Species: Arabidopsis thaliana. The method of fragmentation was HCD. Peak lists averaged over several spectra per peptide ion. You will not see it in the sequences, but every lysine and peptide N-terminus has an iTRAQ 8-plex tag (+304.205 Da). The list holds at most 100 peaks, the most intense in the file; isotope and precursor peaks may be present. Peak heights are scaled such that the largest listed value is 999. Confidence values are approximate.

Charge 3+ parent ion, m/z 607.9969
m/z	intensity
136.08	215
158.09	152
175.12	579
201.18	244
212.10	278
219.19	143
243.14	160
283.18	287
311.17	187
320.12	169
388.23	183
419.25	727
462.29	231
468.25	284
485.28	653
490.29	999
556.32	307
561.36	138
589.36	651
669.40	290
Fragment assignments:
- b2+, 490.29
- b1+, 419.25
- y5+, 485.28
- b3+, 589.36
- y1+, 175.12
- y6+, 556.32
- y7+, 669.40
- y5-NH3+, 468.25
- internal PGG, 212.10
- a2+, 462.29
- internal PGGV, 311.17
- y4+, 388.23
- internal FGD, 320.12
- y5++, 243.14
- y1-NH3+, 158.09
- a3+, 561.36
Top hit: NAVFGDSSALAPGGVR
Conf.: high
PTMs: only the fixed ones
Theoretical neutral mass: 1820.9688 Da
From protein: Serine hydroxymethyltransferase 4 (SHM4, O23254)